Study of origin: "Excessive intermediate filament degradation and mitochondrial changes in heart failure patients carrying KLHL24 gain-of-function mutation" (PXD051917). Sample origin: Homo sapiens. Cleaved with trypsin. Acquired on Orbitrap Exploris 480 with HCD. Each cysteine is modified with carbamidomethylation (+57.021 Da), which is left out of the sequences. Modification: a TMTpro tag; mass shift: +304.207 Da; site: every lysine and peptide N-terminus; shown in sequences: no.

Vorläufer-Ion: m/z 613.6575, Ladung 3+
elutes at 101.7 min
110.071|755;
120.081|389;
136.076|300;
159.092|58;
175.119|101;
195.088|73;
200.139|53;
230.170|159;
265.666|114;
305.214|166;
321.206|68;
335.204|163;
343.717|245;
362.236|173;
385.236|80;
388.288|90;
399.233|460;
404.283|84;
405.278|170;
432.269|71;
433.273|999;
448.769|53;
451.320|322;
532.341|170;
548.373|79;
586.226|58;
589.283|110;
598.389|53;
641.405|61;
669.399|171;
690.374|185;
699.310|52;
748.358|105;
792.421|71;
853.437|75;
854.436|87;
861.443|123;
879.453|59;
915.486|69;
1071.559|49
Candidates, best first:
* VSWDSVLSAEQTGR 90%
Theoretical neutral mass: 1837.9495 Da; Precursor error: +0.6 ppm; Share of listed intensity explained: 11%; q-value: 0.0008; Observed mass: 1837.951 Da
Explained peaks: y1 (175.12), y7 (748.36), y8 (861.44), b1 (404.28), b4 (792.42), b5 (879.45), imm W (159.09), tag ion (305.21)